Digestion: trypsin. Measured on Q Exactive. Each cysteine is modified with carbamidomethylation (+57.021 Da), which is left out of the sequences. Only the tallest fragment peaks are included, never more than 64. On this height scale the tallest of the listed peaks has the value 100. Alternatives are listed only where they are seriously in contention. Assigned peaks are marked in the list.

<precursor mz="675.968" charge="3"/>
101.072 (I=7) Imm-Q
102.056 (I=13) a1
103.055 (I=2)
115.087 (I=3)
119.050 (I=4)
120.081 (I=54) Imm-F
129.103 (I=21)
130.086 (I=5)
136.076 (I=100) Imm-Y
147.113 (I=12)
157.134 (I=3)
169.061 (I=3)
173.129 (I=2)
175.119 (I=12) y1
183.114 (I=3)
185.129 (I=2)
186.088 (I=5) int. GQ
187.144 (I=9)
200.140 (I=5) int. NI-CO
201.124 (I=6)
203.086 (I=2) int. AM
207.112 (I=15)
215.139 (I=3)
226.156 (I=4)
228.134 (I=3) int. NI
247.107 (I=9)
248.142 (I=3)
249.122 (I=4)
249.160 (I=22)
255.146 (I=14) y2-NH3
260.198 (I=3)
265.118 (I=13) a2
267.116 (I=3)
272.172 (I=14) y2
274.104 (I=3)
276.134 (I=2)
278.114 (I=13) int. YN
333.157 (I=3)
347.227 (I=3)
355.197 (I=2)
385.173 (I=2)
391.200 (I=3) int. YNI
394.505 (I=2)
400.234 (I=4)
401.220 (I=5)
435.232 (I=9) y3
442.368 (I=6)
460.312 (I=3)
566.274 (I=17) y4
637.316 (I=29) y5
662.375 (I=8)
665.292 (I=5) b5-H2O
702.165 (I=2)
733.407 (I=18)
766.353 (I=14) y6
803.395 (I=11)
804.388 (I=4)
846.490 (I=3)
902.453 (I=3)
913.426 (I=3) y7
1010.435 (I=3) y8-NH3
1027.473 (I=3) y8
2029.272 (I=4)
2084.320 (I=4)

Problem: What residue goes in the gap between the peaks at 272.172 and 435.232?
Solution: The peaks are 163.060 apart, matching tyrosine (Y) with residue mass 163.063.

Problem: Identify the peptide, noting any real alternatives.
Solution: {"EYYNIMGQNFEAMYPR": "99%"}
Likely interfering peptide: YLPKEFTAEVLASDLSLK, charge 3, m/z 675.37; its peaks: 147.113 y1, 260.198 y2, 347.227 y3, 460.312 y4, 662.375 y6, 733.407 y7, 846.490 y8